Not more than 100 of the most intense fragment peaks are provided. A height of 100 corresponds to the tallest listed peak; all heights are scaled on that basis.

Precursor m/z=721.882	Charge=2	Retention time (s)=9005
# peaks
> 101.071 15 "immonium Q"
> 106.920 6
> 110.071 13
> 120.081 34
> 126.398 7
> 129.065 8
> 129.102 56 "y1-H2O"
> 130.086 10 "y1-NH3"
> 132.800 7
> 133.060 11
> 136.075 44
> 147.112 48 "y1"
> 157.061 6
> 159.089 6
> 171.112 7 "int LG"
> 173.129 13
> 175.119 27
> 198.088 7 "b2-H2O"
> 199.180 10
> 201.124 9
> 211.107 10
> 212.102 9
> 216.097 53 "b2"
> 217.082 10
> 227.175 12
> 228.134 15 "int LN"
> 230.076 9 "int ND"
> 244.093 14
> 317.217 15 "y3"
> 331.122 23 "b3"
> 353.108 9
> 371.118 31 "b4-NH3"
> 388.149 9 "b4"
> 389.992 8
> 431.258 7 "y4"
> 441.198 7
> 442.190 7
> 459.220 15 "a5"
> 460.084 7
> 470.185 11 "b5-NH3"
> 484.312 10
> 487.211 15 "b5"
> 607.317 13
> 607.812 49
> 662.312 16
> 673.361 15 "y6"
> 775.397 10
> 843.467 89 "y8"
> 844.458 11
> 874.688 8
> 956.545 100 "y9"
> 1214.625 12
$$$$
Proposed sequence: TNDGVLGLNQNGIK
Conf.: 0.99
Modified residues: none
Molecular formula: C60H103N19O22
Theoretical neutral mass: 1441.7525 Da
Share of listed intensity explained: 57%
Bonds covered: 9 of 13
Source protein: Alkaline phosphatase (TRIADDRAFT_54135, B3RR75)
Protein positions: 122-135
Order not shown by the fragments: T1-N2, G7-L8, N9-Q10, G12-I13

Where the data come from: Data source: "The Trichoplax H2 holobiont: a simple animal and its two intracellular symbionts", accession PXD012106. Sample origin: Trichoplax sp. H2. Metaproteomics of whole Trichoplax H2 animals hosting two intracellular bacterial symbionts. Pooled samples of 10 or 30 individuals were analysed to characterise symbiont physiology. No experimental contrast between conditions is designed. Experimental condition: material: whole animals. Proteolysis was carried out with trypsin. How were the spectra acquired? On Q Exactive, using HCD.